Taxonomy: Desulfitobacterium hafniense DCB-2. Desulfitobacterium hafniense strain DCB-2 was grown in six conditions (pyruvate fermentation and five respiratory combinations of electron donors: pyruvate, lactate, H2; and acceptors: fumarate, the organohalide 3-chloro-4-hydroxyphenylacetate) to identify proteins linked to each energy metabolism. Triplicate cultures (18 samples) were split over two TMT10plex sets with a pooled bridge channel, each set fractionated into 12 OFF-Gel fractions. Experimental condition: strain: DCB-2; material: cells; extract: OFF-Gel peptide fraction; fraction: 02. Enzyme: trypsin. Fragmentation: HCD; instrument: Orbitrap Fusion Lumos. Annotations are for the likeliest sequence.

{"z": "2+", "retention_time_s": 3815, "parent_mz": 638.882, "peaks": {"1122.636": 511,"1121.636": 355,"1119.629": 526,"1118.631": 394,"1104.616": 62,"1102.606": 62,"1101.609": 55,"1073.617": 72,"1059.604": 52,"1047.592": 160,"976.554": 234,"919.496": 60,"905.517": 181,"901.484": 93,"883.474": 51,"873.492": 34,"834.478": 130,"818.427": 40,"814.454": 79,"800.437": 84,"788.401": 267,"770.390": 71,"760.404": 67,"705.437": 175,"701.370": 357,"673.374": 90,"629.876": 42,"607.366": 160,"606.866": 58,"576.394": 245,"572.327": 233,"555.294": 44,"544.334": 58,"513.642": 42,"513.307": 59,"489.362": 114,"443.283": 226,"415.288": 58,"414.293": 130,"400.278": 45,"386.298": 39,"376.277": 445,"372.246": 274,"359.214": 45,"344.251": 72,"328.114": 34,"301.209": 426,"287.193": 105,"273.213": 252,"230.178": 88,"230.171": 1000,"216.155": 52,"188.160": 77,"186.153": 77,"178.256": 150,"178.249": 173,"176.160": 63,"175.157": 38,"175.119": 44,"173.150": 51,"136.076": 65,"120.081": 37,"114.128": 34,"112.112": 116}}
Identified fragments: 376.277: y(1) +K(+229.16); 489.362: y(2) +L; 576.394: y(3) +S; 705.437: y(4) +E; 834.478: y(5) +E; 905.517: y(6) +A; 976.554: y(7) +A; 301.209: b(1) +(+229.16)-A; 372.246: b(2) +A; 443.283: b(3) +A; 572.327: b(4) +E; 701.370: b(5) +E; 788.401: b(6) +S; 901.484: b(7) +L; 770.390: b(6)-H2O; 883.474: b(7)-H2O; 273.213: a(1); 344.251: a(2); 415.288: a(3); 544.334: a(4); 673.374: a(5); 760.404: a(6); 873.492: a(7); 629.876: precursor-H2O++; 230.171: whole tag
Candidates:
1) (+229.16)-AAAEESLK(+229.16) (confidence 99%)
Chemical formula: C50[13C]8H99N11[15N]2O18; Explained intensity: 55%; Taxon: Desulfitobacterium hafniense; Precursor neutral mass: 1275.749 Da; Order not fixed by the main ion series: none